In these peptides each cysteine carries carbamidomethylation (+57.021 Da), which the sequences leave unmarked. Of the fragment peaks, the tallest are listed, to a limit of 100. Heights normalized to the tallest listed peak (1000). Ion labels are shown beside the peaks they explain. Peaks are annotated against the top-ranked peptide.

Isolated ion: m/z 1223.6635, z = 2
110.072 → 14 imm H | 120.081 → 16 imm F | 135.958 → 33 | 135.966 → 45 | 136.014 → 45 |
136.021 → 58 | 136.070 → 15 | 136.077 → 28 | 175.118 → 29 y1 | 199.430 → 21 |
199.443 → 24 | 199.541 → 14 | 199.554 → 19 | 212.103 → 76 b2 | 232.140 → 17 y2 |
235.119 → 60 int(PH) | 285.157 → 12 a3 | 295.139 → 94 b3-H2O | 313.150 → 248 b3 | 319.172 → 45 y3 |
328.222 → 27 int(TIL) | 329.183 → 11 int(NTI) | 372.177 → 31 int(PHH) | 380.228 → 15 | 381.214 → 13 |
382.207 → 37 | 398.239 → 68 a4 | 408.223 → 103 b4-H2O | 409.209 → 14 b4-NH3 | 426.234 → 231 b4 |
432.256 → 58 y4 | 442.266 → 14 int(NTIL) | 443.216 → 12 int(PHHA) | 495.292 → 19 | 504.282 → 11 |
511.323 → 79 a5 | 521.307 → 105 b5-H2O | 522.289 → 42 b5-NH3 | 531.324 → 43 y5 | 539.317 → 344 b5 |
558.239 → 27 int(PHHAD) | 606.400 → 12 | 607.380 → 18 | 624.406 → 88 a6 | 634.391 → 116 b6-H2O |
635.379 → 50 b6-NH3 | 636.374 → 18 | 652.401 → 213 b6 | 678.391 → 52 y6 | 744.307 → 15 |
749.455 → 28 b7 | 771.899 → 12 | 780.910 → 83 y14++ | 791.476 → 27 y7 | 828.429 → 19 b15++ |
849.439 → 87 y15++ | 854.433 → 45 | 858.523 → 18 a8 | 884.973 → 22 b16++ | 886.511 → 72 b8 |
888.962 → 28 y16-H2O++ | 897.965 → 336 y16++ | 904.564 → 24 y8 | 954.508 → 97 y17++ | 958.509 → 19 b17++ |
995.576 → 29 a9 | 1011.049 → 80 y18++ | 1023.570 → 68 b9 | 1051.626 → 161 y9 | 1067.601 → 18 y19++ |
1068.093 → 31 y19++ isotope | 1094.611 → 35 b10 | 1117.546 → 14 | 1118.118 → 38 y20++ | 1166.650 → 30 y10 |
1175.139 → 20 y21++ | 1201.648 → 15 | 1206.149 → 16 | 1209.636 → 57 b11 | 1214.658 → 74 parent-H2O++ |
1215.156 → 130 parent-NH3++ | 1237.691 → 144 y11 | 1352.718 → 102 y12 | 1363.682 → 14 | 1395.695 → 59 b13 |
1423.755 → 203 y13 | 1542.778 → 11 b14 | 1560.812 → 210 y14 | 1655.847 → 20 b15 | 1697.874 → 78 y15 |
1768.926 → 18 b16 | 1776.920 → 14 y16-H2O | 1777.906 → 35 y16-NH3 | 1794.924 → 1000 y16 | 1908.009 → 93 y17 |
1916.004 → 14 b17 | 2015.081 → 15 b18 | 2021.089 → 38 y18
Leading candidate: PNTILLPHHADADFLLFVLSGR
How sure: 99%
Error: -1.8 ppm; Share of listed intensity explained: 91%; Backbone bonds with an ion: 21 of 21; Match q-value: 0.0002; Order not shown by the fragments: none

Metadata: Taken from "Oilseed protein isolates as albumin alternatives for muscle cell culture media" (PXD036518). Conditions of this sample: organism: Glycine max; material: soybean protein isolate; extract: alkaline extraction, acid precipitation, soluble at pH 7.2, ultrafiltration 3 kDa. The proteins had been digested by trypsin. Mass spectrometer: Orbitrap Exploris 480. Fragmentation method: HCD.